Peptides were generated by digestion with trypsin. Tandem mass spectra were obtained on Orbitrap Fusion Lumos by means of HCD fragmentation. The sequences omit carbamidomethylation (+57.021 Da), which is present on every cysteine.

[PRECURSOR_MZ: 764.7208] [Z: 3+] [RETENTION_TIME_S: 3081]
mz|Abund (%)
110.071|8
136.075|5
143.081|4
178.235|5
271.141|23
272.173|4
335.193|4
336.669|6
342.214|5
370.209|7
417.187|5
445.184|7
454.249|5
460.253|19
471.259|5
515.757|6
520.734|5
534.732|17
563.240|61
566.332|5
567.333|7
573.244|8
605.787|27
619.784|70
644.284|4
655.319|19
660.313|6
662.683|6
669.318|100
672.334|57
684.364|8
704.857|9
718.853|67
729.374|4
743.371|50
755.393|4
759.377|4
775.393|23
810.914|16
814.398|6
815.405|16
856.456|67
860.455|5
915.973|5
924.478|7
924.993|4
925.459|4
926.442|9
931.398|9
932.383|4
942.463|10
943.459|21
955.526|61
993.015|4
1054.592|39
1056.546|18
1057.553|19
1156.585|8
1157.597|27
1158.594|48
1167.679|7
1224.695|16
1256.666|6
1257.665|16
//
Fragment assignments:
ion	m/z
y2 +PR	272.173
y4 +TS	460.253
y6 +PD	672.334
y6++	336.669
y7 +A	743.371
y8 +I	856.456
y9 +V	955.526
y10 +V	1054.592
y11 +L	1167.679
y12 +G	1224.695
y17++	860.455
y19++ +HQ	993.015
b4	445.184
b5 +Q	573.244
b6 +A	644.284
b9 +ASE	931.398
b10++ +H	534.732
b11++ +G	563.240
b12++ +L	619.784
b13++ +V	669.318
b14++ +V	718.853
b15++ +I	775.393
b16++ +A	810.914
y18-NH3++	915.973
b13-H2O++	660.313
a4	417.187
immonium H	110.071
immonium Y	136.075
Peptide candidates:
* SGYHQAASEHGLVVIAPDTSPR: 0.99
Formula: C99H154N30O33
Calculated monoisotopic mass: 2291.1295 Da
Precursor error: +4.8 ppm
Cleavages seen: 14 of 21
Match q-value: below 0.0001
Observed mass: 2291.141 Da
Residues the ladder does not order: S1-Y3, A7-E9, P17-D18, T19-S20, P21-R22
Likely interfering peptide: AAQVTIQSSGTFSTK/2 at m/z 763.40, with b2 143.081, b3 271.141, y3 335.193, b4 370.209, b5 471.259, y8 814.398, y9 942.463, y11 1156.585